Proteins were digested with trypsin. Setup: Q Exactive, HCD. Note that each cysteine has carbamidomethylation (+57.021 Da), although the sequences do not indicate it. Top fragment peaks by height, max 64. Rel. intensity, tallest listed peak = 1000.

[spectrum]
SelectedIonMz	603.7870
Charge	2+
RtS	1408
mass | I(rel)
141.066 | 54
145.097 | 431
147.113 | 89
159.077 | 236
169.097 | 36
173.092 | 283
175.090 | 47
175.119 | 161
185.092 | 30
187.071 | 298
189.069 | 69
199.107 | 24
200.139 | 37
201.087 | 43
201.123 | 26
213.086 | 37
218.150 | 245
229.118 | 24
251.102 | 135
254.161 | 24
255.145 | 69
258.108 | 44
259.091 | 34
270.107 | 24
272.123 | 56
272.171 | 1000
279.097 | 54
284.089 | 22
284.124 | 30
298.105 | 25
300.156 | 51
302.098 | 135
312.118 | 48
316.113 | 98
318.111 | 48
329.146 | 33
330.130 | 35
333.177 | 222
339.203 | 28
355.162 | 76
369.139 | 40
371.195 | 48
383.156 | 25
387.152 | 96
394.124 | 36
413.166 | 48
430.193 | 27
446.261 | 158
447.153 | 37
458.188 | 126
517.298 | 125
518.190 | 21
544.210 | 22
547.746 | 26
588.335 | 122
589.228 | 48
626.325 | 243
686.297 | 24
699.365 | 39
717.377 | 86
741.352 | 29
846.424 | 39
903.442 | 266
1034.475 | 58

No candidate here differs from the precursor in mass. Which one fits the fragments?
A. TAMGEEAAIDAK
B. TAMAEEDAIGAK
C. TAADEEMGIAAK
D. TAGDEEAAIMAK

Choose A, TAMGEEAAIDAK.

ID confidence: 0.99
Interpreted peaks: 145.097 (a2) | 173.092 (b2) | 903.442 (y9) | 218.150 (y2) | 333.177 (y3) | 446.261 (y4) | 517.298 (y5) | 588.335 (y6) | 316.113 (int(GEE)) | 387.152 (int(GEEA)) | 147.113 (y1) | 717.377 (y7) | 1034.475 (y10) | 272.123 (int(EAA)) | 300.156 (int(AID)) | 318.111 (int(MGE)) | 371.195 (int(AAID)) | 312.118 (int(EEA-H2O)) | 846.424 (y8) | 699.365 (y7-H2O) | 447.153 (int(MGEE)) | 200.139 (y2-H2O) | 330.130 (int(EEA)) | 201.123 (y2-NH3) | 298.105 (int(GEE-H2O))